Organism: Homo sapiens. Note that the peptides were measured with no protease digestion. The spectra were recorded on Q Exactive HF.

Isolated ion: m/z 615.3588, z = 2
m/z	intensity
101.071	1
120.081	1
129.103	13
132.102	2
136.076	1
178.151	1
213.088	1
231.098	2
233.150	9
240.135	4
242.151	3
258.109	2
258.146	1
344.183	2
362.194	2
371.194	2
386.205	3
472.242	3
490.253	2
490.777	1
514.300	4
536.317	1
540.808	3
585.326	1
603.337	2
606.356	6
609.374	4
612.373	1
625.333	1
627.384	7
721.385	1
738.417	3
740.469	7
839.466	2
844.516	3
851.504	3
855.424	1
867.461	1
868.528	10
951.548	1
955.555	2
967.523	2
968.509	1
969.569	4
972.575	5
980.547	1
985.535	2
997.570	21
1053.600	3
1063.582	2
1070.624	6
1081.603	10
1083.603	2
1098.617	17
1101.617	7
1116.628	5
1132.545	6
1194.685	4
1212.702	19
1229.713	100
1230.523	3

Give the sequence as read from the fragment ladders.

The precursor ion at m/z 615.3588 carries charge 2+, so its neutral mass is 1228.703 Da.

In the y series, reading runs from the C-terminus and begins at water plus a proton (19.018):
y1 132.102: +113.084 = L/I
y2 233.150: +101.048 = T
y3 362.194: +129.044 = E
y4 490.253: +128.059 = Q
y5 603.337: +113.084 = L/I
y7 844.516: +241.179 = perhaps K + L/I (order unknown)
y8 972.575: +128.059 = Q
y9 1101.617: +129.042 = E
Remainder from the last y ion to MH+: 128.09 = K

Take a proton (1.007) as the start and read the b series from the N-terminus:
b2 258.146: +257.139 = perhaps E + K, or R + T (order unknown)
b3 386.205: +128.059 = Q
b4 514.300: +128.095 = K
b5 627.384: +113.084 = L/I
b6 740.469: +113.085 = L/I
b7 868.528: +128.059 = Q
b8 997.570: +129.042 = E
b9 1098.617: +101.047 = T
Mass difference, last b ion to MH+ minus H2O: 113.08 = L/I

Peptide matched to the spectrum: KEQKILQETL, computed mass 1228.703 Da. The mass differences alone cannot distinguish L from I.

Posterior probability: 99%
Peak assignments:
- y1, 132.102
- y2, 233.150
- y3, 362.194
- y4, 490.253
- y5, 603.337
- y7, 844.516
- y8, 972.575
- y9, 1101.617
- b2, 258.146
- b3, 386.205
- b4, 514.300
- b5, 627.384
- b6, 740.469
- b7, 868.528
- b8, 997.570
- b9, 1098.617
- y3-H2O, 344.183
- y4-H2O, 472.242
- y5-H2O, 585.326
- y8-NH3, 955.555
- y9-H2O, 1083.603
- b2-H2O, 240.135
- b5-H2O, 609.374
- b7-NH3, 851.504
- b8-NH3, 980.547
- b8-NH3++, 490.777
- b9-H2O++, 540.808
- a9, 1070.624
- parent-H2O++, 606.356
- parent, 1229.713
- internal-ET-H2O, 213.088
- internal-ET, 231.098
- internal-LQ, 242.151
- internal-EQ, 258.109
- internal-LQE, 371.194
- immonium Q, 101.071